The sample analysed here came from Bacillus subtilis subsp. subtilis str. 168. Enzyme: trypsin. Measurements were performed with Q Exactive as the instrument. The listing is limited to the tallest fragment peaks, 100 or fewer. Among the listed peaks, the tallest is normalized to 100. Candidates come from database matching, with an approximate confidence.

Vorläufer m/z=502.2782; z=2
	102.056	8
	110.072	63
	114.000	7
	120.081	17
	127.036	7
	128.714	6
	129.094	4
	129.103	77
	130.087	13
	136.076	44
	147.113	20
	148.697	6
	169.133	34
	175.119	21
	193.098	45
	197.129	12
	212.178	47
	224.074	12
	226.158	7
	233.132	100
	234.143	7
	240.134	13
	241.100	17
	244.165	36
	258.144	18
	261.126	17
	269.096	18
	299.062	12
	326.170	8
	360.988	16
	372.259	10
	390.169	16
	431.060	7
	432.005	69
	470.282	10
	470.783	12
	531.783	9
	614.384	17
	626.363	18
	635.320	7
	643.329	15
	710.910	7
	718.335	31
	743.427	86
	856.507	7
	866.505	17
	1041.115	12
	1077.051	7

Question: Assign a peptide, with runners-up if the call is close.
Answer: {"M(+15.99)IEIEKPK": "confident"}

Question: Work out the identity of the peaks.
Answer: {"y1 +K": 147.113, "y2 +P": 244.165, "y3 +K": 372.259, "y5 +IE": 614.384, "y6 +E": 743.427, "y7 +I": 856.507, "b2 +M(+15.99)I": 261.126, "b3 +E": 390.169, "y1-H2O": 129.103, "y1-NH3": 130.087, "b2-CH4SO": 197.129, "b3-CH4SO": 326.170, "a2": 233.132, "imm(E)": 102.056}